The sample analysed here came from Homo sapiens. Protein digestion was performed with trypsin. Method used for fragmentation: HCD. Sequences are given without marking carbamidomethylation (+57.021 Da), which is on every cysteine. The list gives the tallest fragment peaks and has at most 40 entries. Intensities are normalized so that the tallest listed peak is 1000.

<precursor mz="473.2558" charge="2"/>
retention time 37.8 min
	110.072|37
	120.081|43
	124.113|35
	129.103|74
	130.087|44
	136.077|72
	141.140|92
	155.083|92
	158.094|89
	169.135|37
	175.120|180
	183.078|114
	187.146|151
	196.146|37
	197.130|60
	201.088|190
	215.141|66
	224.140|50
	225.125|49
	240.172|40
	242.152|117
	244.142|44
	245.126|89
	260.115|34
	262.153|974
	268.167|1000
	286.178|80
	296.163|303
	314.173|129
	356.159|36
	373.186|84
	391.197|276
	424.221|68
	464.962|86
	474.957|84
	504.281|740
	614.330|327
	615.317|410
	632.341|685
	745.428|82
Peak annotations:
m/z 262.153: y2
m/z 504.281: y4
m/z 632.341: y5
m/z 615.317: y5-NH3
m/z 614.330: y5-H2O
m/z 296.163: b3-H2O
m/z 391.197: y3
m/z 201.088: b2
m/z 175.120: y1
m/z 187.146: internal TL-CO
m/z 314.173: b3
m/z 242.152: internal LQ
m/z 183.078: b2-H2O
m/z 158.094: y1-NH3
m/z 245.126: y2-NH3
m/z 373.186: y3-H2O
m/z 745.428: y6
m/z 286.178: a3
m/z 424.221: b4-H2O
m/z 215.141: internal TL
m/z 197.130: internal TL-H2O
m/z 244.142: y2-H2O
Possible peptides:
1. [Acetyl]-GTLQLESR 0.99
Chemical formula: C39H68N12O15 | Error: +4.6 ppm | Share of listed intensity explained: 73% | From protein: Arf-GAP with SH3 domain, ANK repeat and PH domain-containing protein 3 (ASAP3, Q8TDY4) | Position in protein: 270-277 | Species: Homo sapiens | Observed mass: 944.497 Da